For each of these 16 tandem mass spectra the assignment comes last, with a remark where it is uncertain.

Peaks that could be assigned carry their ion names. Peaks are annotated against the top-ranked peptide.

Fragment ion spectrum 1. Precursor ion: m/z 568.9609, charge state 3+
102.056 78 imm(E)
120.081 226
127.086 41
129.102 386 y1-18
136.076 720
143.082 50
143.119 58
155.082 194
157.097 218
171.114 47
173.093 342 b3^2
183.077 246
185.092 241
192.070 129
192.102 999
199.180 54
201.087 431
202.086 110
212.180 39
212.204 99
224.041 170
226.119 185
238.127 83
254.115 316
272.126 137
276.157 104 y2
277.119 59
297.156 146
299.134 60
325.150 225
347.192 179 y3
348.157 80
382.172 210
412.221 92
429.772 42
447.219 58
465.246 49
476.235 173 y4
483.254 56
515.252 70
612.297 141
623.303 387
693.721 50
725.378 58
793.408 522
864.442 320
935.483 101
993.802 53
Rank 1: KSELERATEIAEAEK via the M+1 peak
Confidence: 45%
Neutral mass: 1703.861 Da (M+1 peak)

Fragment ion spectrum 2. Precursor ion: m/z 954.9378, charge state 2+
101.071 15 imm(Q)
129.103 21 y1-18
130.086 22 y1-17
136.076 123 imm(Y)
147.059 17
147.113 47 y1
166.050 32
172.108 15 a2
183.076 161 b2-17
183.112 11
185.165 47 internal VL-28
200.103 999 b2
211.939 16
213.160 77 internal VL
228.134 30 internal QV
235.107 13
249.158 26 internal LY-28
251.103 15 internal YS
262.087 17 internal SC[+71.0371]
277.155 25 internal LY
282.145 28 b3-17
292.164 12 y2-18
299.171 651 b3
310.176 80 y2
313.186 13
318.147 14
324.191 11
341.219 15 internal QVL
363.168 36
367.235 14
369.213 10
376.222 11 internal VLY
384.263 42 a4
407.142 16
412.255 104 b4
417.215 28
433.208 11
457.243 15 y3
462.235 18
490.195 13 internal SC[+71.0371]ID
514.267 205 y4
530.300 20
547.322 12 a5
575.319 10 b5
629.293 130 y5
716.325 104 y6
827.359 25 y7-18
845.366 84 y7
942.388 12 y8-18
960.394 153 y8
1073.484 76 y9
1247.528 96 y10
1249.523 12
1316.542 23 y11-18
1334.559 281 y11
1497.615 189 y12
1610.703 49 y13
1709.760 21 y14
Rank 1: AQVLYSC[+71.0371]IDESN[+0.9840]GFYK
Confidence: 90%
Neutral mass: 1907.861 Da

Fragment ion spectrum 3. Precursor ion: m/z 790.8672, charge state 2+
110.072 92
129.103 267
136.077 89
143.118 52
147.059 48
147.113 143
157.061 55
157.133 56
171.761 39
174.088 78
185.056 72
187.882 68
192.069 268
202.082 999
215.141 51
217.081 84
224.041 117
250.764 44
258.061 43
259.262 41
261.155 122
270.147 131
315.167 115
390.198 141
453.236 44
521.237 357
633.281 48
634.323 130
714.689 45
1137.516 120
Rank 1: not identified
Neutral mass: 1579.720 Da

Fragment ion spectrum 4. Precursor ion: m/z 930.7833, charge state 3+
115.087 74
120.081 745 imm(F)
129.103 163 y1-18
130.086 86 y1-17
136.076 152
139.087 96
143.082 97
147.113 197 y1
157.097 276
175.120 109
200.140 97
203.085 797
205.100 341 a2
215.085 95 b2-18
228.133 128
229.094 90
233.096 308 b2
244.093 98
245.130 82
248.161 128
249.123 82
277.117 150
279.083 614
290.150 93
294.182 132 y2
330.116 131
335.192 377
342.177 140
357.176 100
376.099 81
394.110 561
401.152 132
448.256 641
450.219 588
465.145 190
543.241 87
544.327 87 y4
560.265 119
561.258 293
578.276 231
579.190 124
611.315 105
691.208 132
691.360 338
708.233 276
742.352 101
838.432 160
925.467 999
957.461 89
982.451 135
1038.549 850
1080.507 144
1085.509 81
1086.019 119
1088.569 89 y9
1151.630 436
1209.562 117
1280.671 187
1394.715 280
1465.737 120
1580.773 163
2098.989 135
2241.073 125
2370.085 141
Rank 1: TMLNNIIENNDGPFEN(deam)STIQHIFK
Confidence: 25%
Competing matches: TMLNNIIENNDGPFENSTIQ(deam)HIFK [15%]
Localization is not certain.
Neutral mass: 2789.328 Da

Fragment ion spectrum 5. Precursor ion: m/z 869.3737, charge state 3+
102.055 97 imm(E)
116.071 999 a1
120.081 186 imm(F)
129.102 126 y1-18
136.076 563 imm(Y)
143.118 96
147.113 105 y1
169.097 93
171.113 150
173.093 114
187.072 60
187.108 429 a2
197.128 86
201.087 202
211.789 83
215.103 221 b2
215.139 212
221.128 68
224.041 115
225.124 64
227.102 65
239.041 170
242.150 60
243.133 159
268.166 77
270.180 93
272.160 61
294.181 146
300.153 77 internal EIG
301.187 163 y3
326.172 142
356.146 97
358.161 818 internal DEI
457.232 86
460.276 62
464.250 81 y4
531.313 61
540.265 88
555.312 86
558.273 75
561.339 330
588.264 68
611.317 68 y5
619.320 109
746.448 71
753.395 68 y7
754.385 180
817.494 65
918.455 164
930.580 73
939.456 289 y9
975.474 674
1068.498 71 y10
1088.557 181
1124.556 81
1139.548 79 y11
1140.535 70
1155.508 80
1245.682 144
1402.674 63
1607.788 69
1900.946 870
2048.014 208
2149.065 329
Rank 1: E(me)AMDEIGHDYYEAEGEAAFYGPK
Confidence: 10%
Competing matches: EAMDEIGHDYYE(me)AEGEAAFYGPK [10%]; EAMDE(me)IGHDYYEAEGEAAFYGPK [10%]; EAMD(me)EIGHDYYEAEGEAAFYGPK [5%]
Localization is not certain.
Neutral mass: 2605.099 Da

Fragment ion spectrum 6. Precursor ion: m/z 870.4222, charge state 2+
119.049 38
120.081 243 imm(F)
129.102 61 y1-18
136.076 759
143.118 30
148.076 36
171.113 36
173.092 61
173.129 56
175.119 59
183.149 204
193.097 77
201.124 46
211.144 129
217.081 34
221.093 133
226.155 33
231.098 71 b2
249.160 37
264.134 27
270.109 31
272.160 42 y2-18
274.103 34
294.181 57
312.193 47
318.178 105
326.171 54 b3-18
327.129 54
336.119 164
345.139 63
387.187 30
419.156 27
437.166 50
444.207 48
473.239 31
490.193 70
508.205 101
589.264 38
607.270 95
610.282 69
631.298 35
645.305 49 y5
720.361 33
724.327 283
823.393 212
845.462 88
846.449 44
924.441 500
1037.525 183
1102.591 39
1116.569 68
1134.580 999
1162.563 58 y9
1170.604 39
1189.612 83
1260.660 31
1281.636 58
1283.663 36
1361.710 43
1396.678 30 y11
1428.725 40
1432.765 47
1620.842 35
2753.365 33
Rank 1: TELSFFEQLPEEE(me)K
Confidence: 20%
Competing matches: TELSFFEQLPE(me)EEK [15%]
Localization is not certain.
Neutral mass: 1738.830 Da

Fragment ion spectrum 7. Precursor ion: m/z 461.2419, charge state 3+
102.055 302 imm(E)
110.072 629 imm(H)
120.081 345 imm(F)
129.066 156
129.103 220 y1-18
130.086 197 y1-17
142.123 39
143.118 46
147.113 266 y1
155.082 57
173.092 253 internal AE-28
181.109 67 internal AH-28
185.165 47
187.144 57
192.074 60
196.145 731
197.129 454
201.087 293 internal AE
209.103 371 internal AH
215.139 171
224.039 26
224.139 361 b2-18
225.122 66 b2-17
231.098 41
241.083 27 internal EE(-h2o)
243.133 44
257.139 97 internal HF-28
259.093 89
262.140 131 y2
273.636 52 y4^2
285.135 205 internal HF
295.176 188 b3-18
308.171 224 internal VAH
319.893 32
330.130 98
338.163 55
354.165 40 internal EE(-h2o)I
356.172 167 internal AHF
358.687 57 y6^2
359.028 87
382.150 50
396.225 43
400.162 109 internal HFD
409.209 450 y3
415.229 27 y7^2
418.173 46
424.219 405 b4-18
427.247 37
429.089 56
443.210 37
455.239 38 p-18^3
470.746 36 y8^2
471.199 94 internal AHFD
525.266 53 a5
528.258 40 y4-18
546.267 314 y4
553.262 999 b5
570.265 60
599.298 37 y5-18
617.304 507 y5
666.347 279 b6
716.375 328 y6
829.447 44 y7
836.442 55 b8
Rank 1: QIAEE(-h2o)IVAHFDK
Confidence: 85%
Competing matches: QIAE(-h2o)EIVAHFDK [5%]
Localization is not certain.
Backbone bonds with an ion: 8 of 11 | Neutral mass: 1380.704 Da | Stretches of unproven order: Q1-E4

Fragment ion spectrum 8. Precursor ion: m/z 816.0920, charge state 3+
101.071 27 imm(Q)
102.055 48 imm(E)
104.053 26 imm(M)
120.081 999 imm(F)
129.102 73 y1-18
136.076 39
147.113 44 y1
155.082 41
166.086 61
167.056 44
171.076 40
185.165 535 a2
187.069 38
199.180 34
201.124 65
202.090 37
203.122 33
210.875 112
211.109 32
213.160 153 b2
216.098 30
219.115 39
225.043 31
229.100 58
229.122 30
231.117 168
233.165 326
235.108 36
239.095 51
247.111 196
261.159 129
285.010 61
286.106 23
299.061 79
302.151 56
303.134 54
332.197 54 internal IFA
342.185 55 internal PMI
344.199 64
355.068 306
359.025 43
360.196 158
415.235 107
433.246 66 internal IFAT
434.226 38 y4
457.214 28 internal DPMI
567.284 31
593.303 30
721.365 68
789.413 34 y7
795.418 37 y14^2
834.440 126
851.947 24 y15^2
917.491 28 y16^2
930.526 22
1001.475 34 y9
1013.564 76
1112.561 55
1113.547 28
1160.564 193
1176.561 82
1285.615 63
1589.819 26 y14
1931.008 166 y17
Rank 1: VISTDPMIFATIRPN(deam)NIQASEK
Confidence: 80%
Competing matches: VISTDPMIFATIRPNN(deam)IQASEK [5%]
Localization is not certain.
Neutral mass: 2445.254 Da

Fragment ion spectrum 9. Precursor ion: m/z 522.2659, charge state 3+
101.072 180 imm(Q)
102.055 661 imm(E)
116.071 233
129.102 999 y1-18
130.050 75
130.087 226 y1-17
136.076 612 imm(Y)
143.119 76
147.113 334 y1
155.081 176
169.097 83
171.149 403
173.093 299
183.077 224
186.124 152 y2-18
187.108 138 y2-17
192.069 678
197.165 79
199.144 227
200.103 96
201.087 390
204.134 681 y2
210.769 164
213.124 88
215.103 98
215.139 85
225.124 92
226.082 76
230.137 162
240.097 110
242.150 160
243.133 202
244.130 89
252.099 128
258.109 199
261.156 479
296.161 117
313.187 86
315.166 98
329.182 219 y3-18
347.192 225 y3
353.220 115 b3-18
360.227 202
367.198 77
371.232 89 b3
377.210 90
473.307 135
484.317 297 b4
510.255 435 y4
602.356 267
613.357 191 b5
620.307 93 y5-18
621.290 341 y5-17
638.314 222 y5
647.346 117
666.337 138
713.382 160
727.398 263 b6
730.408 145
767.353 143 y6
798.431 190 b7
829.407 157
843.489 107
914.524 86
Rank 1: KLELENAEQYE(me)GK
Confidence: 90%
Backbone bonds with an ion: 10 of 12 | Neutral mass: 1563.776 Da | Stretches of unproven order: K1-E3

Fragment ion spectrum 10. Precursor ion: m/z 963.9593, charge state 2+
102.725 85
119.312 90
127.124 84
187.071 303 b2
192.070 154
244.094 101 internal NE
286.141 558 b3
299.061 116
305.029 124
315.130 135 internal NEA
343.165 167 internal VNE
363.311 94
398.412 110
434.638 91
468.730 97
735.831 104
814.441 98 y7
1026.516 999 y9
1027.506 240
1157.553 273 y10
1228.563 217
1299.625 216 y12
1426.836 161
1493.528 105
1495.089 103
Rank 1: GEVVNEAAMPDLTD(-h2o)DQLK
Confidence: 15%
Competing matches: GEVVNEAAMPDLTDD(-h2o)QLK [15%]; GEVVNEAAMPDLT(-h2o)DDQLK [10%]
Localization is not certain.
Neutral mass: 1925.904 Da

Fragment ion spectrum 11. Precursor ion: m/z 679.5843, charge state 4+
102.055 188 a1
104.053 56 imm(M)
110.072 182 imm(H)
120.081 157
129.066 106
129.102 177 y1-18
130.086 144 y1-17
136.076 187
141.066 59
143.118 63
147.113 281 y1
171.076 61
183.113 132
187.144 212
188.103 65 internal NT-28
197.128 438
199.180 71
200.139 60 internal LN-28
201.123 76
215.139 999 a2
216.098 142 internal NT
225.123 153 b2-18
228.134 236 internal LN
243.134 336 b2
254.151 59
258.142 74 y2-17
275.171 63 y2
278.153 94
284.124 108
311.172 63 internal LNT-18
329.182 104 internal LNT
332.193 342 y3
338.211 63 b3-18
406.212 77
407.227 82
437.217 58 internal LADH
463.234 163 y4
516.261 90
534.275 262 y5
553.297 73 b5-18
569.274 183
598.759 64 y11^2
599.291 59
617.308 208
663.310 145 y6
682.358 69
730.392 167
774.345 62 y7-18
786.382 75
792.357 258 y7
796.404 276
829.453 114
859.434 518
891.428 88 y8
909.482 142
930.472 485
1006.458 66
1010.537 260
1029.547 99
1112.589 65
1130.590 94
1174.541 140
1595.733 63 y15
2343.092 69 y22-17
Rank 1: ELLNTLADHLLANTPADVEEAMGQK with a sodium ion in place of a proton (+21.982 Da); the site is not settled
Confidence: 40%
Neutral mass: 2714.308 Da

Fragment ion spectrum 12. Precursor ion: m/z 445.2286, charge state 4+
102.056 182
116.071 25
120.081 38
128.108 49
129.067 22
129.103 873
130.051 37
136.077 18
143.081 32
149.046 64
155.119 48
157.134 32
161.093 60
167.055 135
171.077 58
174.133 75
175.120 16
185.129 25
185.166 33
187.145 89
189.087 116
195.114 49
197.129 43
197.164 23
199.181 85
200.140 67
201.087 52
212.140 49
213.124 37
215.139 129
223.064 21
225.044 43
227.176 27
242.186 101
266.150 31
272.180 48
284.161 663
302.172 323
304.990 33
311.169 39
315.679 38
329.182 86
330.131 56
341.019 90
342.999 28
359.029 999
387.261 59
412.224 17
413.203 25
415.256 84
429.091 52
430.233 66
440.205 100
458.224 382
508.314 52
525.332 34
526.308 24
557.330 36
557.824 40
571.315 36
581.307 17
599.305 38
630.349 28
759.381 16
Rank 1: unknown
Neutral mass: 1776.885 Da

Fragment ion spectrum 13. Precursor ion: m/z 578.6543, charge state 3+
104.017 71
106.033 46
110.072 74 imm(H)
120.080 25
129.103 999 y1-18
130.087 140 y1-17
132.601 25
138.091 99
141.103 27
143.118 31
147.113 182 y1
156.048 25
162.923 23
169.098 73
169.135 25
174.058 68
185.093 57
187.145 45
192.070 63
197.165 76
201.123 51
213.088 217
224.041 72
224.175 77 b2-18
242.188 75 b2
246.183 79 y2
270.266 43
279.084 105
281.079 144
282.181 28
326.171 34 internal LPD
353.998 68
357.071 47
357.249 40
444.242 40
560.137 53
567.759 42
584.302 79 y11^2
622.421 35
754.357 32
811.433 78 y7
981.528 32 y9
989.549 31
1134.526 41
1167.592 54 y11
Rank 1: KLPDIGEGIHEGEIVK
Confidence: 90%
Backbone bonds with an ion: 6 of 15 | Neutral mass: 1732.941 Da | Specificity: one end was not made by the enzyme | Stretches of unproven order: K1-L2, P3-I5, G6-E7, G8-I9, H10-I14

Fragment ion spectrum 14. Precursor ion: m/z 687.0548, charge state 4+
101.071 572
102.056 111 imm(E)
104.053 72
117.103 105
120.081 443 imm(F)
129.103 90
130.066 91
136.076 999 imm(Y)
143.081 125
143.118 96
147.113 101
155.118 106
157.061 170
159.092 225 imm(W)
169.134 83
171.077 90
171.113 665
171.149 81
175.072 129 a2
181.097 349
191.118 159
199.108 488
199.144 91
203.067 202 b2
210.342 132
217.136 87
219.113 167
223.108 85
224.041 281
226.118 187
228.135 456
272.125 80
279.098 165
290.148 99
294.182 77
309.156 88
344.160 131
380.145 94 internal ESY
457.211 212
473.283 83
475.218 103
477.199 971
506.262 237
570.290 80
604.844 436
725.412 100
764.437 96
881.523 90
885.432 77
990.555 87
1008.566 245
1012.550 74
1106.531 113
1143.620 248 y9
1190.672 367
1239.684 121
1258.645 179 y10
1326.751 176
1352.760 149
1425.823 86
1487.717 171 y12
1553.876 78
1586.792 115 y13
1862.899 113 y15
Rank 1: SDESYDWEFVNDN(deam)GRHIFTAWR
Confidence: 30%
Neutral mass: 2744.190 Da

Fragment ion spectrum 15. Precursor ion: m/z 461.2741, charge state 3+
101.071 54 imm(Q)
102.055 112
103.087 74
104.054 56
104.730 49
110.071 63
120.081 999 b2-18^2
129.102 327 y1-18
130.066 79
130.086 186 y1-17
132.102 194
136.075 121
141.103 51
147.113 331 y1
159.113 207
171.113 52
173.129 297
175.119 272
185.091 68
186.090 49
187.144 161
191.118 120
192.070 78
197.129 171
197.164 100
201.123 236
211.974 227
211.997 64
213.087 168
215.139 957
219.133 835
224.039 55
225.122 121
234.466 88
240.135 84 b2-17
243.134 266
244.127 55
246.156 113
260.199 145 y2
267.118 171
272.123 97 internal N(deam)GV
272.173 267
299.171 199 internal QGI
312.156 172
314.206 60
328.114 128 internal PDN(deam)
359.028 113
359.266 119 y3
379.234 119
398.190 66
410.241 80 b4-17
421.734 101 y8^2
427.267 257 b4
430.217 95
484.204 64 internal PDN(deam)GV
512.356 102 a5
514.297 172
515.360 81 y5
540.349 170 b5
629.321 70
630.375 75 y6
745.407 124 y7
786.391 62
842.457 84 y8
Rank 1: KQGILPDN(deam)GVVLK
Confidence: 98%
Backbone bonds with an ion: 8 of 12 | Neutral mass: 1380.800 Da | Stretches of unproven order: K1-I4, G9-V10

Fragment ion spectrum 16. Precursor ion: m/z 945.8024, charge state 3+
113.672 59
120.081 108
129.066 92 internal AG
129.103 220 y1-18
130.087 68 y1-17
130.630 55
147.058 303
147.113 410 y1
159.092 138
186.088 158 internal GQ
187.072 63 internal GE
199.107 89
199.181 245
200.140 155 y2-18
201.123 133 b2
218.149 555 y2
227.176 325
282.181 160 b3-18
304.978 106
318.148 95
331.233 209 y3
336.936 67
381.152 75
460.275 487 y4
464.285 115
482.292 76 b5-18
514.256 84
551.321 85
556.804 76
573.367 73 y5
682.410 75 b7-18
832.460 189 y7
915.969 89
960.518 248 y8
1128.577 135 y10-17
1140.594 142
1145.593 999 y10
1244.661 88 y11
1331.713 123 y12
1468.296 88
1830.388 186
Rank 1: LSVSLSLDQEAGEC[+71.0371]SVGQQQMIEIAK via the M+1 peak
Confidence: 90%
Neutral mass: 2834.385 Da (M+1 peak)

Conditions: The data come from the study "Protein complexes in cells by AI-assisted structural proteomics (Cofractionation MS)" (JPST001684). The biological source of the sample is Bacillus subtilis subsp. subtilis str. 168. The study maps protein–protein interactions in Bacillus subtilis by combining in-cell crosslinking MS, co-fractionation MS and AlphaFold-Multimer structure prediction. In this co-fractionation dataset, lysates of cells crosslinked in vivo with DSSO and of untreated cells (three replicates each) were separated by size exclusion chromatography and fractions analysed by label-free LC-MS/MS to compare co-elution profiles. The proteins had been digested by trypsin. The mass spectrometer was Q Exactive.